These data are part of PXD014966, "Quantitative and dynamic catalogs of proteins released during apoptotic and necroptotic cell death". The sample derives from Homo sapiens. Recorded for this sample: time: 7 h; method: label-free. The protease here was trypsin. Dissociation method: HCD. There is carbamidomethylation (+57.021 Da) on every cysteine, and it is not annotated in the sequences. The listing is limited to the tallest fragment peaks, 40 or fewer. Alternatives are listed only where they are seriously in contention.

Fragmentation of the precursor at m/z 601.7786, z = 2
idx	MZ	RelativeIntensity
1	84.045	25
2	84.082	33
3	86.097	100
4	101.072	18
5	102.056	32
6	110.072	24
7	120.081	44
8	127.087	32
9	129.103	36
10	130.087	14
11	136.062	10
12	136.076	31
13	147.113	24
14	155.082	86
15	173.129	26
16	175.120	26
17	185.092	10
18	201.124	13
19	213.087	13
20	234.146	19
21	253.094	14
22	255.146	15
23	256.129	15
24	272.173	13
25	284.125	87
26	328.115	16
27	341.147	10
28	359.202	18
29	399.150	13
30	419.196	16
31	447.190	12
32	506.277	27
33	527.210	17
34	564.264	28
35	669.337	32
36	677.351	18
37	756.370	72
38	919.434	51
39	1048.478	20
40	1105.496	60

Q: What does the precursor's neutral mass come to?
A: Multiplying (m/z − 1.00728) by 2 gives a neutral mass of 1201.543 Da.

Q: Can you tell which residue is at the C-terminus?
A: R, arginine.

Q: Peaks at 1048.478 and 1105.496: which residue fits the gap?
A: The step is 57.018; glycine (G) has residue mass 57.021 and matches it.

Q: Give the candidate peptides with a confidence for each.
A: PGEYSYFSPR (secure, 99%)

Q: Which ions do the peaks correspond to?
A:
y1: 175.120
y2: 272.173
y3: 359.202
y4: 506.277
y5: 669.337
y6: 756.370
y7: 919.434
y8: 1048.478
y9: 1105.496
b2: 155.082
b3: 284.125
b4: 447.190
y2-17: 255.146
a2: 127.087
a3: 256.129
a4: 419.196
int SP: 185.092
immonium E-18: 84.045
immonium E: 102.056
immonium F: 120.081
immonium Y: 136.076

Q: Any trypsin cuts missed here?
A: None were missed.

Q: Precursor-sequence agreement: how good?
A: The deviation from the calculated m/z of 601.7775 is +1.9 ppm.